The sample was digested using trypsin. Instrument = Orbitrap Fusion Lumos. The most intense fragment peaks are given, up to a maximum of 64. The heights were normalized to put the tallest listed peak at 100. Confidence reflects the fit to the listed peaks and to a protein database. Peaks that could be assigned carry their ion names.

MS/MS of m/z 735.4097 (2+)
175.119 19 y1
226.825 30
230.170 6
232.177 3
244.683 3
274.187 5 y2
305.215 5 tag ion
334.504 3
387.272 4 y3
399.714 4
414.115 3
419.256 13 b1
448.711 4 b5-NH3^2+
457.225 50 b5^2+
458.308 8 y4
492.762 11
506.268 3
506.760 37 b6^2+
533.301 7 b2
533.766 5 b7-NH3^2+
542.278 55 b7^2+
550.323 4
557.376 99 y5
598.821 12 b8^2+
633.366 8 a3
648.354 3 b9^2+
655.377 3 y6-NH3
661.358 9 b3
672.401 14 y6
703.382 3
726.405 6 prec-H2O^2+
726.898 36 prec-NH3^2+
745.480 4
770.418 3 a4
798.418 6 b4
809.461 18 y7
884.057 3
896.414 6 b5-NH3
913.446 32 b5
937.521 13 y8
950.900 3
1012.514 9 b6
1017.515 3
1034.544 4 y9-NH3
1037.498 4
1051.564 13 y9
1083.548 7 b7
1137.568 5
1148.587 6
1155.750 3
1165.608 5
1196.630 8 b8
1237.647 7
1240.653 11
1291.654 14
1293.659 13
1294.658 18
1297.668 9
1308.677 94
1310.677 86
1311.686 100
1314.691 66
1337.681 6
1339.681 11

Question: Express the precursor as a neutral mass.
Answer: 1468.805 Da [(m/z − 1.00728) × 2].

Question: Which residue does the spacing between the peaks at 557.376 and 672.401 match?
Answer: They sit 115.025 apart, and that matches aspartate (D) (residue mass 115.027).

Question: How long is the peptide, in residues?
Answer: Its length is 10 residues.

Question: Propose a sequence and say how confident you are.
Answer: (tmtpro)-NNQHDVAIVR
Match confidence: confident, 99%